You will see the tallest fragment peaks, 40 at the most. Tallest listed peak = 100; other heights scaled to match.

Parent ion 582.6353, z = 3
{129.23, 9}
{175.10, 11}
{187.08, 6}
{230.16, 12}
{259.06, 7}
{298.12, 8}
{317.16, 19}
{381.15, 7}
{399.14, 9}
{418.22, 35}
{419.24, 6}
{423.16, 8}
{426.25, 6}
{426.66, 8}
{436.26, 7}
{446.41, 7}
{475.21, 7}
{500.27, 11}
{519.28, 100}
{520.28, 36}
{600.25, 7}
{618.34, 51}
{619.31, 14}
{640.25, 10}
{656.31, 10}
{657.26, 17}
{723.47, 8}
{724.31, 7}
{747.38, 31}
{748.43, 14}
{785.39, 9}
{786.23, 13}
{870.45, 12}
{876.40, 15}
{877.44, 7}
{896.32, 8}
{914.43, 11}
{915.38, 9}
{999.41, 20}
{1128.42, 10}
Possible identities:
#1 ITKPEATEEEVTTAAR | 0.99
Modified residues: none | Formula: C73H124N20O29 | Calculated monoisotopic mass: 1744.8843 Da | Error: -0.1 ppm | Explained intensity: 77% | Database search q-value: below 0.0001 | Protein match: ABC transporter related (Tery_3103, Q10ZT8) | Position in protein: 540-555
Explained peaks: 175.10 y1, 187.08 a2, 317.16 y3, 418.22 y4, 419.24 y4 iso1, 423.16 b4-NH3, 426.66 b8-H2O++, 500.27 b9++, 519.28 y5, 520.28 y5 iso1, 600.25 y6-H2O, 618.34 y6, 619.31 y6 iso1, 640.25 b6, 656.31 b12-NH3++ or b12-H2O++, 723.47 b7-H2O, 747.38 y7, 748.43 y7 iso1, 786.23 b15++, 870.45 b8, 876.40 y8, 877.44 y8 iso1, 999.41 b9, 1128.42 b10

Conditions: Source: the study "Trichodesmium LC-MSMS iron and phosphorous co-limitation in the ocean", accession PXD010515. The sample material stems from Trichodesmium erythraeum IMS101. Experimental condition: strain: IMS101. The digesting enzyme was trypsin. The instrument in this experiment was Orbitrap Fusion. Fragment masses are of low resolution, good to about 0.5 m/z.